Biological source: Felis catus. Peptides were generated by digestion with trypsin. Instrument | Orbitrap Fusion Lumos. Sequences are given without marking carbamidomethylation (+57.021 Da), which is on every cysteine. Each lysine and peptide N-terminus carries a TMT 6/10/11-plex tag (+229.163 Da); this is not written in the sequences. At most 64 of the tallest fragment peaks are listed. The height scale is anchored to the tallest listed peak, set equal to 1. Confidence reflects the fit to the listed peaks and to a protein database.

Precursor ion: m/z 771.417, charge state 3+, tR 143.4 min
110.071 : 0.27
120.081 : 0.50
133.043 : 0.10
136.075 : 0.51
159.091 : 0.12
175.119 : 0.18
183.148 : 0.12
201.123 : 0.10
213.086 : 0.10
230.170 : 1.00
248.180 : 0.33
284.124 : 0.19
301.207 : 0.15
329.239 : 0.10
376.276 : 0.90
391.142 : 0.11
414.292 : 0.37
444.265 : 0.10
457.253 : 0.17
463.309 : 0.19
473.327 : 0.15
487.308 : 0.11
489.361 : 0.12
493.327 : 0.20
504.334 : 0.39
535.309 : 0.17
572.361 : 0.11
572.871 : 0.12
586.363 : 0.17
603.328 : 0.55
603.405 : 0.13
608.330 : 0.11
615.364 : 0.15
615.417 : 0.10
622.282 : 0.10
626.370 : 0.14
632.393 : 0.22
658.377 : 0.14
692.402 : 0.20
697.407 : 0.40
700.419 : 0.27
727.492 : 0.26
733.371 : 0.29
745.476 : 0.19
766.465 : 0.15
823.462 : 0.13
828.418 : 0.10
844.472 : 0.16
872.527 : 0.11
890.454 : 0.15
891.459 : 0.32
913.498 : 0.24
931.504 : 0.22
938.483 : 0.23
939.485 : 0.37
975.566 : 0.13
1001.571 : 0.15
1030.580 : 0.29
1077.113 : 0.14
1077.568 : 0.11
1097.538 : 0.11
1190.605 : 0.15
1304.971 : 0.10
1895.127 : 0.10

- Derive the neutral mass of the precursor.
  Result 2311.229 Da; calc: (m/z − 1.00728) × 3.

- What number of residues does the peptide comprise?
  Residue count: 16.

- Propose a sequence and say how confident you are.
  ALPGEFSVCFTELQQK
Reliability: 0.99

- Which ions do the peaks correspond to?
  120.081,imm F
133.043,imm C(cam)
230.170,tag ion
284.124,int. PGE
301.207,b1
376.276,y1
414.292,b2
487.308,y2-NH3
504.334,y2
615.364,y3-NH3
632.393,y3
697.407,b5
745.476,y4
844.472,b6
913.498,b7-H2O
931.504,b7
975.566,y6
1030.580,b8
1190.605,b9

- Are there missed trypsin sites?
  None present.

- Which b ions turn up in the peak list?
  b1, b2, b5, b6, b7, b8 and b9.

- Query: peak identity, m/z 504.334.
  The ion y2 accounts for m/z 504.334: the last 2 residues (QK), charge 1+.

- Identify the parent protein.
  2'-5' oligoadenylate synthase (OAS2, A0ABI7Y4I1), residues 172 to 187.